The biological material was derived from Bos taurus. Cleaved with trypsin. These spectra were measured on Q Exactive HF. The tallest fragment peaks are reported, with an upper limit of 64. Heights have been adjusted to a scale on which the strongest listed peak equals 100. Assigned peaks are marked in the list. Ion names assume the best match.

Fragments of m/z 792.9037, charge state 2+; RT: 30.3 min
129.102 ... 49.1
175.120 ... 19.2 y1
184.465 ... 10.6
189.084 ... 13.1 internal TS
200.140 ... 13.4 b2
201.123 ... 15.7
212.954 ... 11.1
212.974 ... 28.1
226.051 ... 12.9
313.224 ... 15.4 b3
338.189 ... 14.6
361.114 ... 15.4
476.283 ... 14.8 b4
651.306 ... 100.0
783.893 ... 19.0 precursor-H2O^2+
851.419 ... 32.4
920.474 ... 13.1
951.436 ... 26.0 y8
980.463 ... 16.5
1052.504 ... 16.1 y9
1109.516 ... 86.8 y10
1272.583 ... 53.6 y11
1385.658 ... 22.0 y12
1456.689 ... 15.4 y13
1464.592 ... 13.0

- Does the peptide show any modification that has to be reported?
  No, there is none to report.

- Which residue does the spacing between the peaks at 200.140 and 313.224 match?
  Delta = 113.084; match: leucine or isoleucine (L/I) (residue mass 113.084).

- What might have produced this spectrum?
  1. KALYGTTSETATWR | 99%

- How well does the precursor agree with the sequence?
  The theoretical m/z is 792.9045, which gives an error of -1.0 ppm.

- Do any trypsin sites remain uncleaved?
  1 missed: after K1.